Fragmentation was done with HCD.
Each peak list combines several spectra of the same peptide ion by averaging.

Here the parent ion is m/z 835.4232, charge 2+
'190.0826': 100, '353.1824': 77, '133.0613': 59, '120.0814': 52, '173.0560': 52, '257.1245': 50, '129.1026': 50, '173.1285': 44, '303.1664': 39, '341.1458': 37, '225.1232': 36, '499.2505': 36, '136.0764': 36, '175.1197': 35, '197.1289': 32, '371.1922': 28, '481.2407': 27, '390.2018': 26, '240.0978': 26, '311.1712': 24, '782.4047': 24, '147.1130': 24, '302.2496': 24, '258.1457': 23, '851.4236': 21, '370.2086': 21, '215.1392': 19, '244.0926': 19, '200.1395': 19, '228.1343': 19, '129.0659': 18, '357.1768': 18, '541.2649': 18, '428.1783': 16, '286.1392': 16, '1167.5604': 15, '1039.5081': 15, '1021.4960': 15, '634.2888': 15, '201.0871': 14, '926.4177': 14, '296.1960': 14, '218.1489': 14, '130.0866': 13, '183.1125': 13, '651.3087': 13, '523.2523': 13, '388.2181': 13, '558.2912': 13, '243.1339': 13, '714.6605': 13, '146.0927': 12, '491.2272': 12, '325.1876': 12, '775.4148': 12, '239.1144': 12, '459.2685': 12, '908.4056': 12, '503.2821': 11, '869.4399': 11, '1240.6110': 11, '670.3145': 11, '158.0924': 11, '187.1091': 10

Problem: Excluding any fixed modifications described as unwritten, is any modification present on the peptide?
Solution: No.

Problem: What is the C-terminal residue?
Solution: Asparagine, symbol N.

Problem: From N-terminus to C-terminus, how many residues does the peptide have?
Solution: 15 residues.

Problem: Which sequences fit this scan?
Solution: ELQQPQDSLQLSLGN (confident)

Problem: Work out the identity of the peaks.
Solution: 133.06 y1+; 190.08 y2+; 303.17 y3+; 390.20 y4+; 503.28 y5+; 243.13 b2+; 371.19 b3+; 499.25 b4+; 926.42 b8+; 1039.51 b9+; 1167.56 b10+; 173.06 y2-NH3+; 286.14 y3-NH3+; 225.12 b2-H2O+; 353.18 b3-H2O+; 481.24 b4-H2O+; 908.41 b8-H2O+; 1021.50 b9-H2O+; 215.14 a2+; 258.15 internal SLG; 341.15 internal PQD; 370.21 internal LQQ; 428.18 internal PQDS; 541.26 internal PQDSL

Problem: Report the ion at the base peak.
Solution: That's y2+ at m/z 190.0826, in other words the last 2 residues (GN), charge 1+.

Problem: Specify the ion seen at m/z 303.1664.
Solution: Assignment for m/z 303.1664: y3+, i.e. the last 3 residues (LGN), charge 1+.

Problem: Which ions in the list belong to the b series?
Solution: b2, b3, b4, b8, b9 and b10.

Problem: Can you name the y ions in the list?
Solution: y1, y2, y3, y4 and y5.